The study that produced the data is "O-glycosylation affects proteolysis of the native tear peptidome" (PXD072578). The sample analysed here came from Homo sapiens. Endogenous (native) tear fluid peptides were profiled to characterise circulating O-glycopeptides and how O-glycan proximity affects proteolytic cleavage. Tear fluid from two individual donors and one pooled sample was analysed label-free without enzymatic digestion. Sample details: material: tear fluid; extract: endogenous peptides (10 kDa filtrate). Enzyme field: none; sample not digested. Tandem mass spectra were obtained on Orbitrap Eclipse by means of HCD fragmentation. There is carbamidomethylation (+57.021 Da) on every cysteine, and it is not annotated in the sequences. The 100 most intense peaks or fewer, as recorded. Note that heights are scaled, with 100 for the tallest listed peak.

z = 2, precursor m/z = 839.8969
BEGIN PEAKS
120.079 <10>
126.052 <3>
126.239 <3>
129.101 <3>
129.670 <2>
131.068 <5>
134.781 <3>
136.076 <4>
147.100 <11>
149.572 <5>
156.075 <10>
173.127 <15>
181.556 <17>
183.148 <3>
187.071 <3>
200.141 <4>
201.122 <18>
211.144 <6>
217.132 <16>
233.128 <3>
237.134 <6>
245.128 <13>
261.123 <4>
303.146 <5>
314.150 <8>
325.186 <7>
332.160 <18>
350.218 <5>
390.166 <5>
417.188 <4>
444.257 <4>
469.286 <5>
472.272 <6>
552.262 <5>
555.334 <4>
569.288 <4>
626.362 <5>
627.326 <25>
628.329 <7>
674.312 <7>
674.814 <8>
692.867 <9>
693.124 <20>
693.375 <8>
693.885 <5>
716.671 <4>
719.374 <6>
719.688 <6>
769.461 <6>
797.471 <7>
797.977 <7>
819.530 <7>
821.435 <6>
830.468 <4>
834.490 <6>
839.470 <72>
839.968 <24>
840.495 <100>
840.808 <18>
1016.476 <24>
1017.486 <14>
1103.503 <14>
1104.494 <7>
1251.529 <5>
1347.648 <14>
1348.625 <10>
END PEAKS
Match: SLMPFSPYEPLNFH
Certainty: confident
Alternatives: nothing close
Chemical formula: C80H111N17O21S
Calculated mass: 1677.7861 Da
Precursor error: -4.1 ppm
Matched intensity: 36%
Cleavages seen: 8 of 13
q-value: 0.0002
Source protein: Clusterin (CLU, P10909)
Protein's organism: Homo sapiens
Neutral mass: 1677.779 Da
Order taken from the database: S1-L2, P4-F5, P7-E9, P10-L11
Identified fragments: 120.079 -> imm F; 136.076 -> imm Y; 156.075 -> y1+; 173.127 -> a2+; 183.148 -> internal PL-CO; 201.122 -> b2+; 211.144 -> internal PL; 233.128 -> internal PY-CO; 245.128 -> internal LM; 261.123 -> internal PY; 303.146 -> y2+; 314.150 -> b3-H2O+; 325.186 -> internal PLN; 332.160 -> b3+; 390.166 -> internal PYE; 417.188 -> y3+; 552.262 -> y9++; 627.326 -> y5+; 628.329 -> y5+ iso1; 674.312 -> y11++; 674.814 -> y11++ iso1; 1016.476 -> y8+; 1017.486 -> y8+ iso1; 1103.503 -> y9+; 1347.648 -> y11+